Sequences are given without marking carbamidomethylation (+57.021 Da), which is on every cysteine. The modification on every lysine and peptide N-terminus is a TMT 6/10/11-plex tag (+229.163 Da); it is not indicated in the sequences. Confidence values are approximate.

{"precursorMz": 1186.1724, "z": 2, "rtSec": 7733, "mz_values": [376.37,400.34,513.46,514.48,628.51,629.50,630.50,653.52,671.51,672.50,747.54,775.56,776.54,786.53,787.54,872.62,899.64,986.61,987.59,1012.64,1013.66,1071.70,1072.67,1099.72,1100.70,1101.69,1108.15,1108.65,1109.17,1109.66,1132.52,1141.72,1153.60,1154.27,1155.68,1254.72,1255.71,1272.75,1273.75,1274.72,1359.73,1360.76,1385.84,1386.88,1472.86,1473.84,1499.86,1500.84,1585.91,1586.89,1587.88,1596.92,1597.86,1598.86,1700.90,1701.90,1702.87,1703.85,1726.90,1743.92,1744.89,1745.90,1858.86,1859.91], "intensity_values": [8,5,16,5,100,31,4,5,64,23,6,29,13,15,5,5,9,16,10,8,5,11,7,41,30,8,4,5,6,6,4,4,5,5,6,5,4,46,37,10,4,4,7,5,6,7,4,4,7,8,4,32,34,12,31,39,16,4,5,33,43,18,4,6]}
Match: LGLDFPNLPYLIDGTHK, probability 99%
Mods: only the fixed ones
Formula: C106[13C]8H177N23[15N]2O29
Precursor error: -2.1 ppm
Explained intensity: 84%
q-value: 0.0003
Residues the ladder does not order: L1-G2, L3-D4, P9-Y10, G14-H16
Fragment assignments: 628.51 = b4, 671.51 = y4, 1272.75 = y9, 1744.89 = y13 M+1, 1099.72 = b8, 1701.90 = b13 M+1, 1273.75 = y9 M+1, 1597.86 = y12 M+1, 1743.92 = y13, 1596.92 = y12, 1700.90 = b13, 629.50 = b4 M+1, 1100.70 = b8 M+1, 775.56 = b5, 672.50 = y4 M+1, 513.46 = y2 or b3, 986.61 = b7, 786.53 = y5, 776.54 = b5 M+1, 1071.70 = a8, 987.59 = b7 M+1, 899.64 = y6, 376.37 = y1, 1012.64 = y7, 1586.89 = b12 M+1, 1585.91 = b12, 1473.84 = b11 M+1, 1385.84 = y10, 1472.86 = b11, 747.54 = a5, 653.52 = y4-H2O, 400.34 = b2, 872.62 = b6, 787.54 = y5 M+1, 1254.72 = y9-H2O, 1386.88 = y10 M+1, 1013.66 = y7 M+1, 1499.86 = y11, 1500.84 = y11 M+1, 1359.73 = b10

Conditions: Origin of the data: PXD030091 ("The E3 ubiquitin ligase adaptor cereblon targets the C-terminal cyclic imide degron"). Species listed for the study: Homo sapiens and Bos taurus. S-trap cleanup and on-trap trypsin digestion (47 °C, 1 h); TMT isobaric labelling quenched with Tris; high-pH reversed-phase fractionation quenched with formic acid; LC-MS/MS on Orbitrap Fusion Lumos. Conditions of this sample: material: eye lens; extract: tryptic peptides, high-pH reversed-phase fraction; fraction: 4. Peptides were generated by digestion with trypsin. MS/MS on Orbitrap Fusion Lumos, fragmentation by CID. Fragment m/z values are accurate only to about 0.5.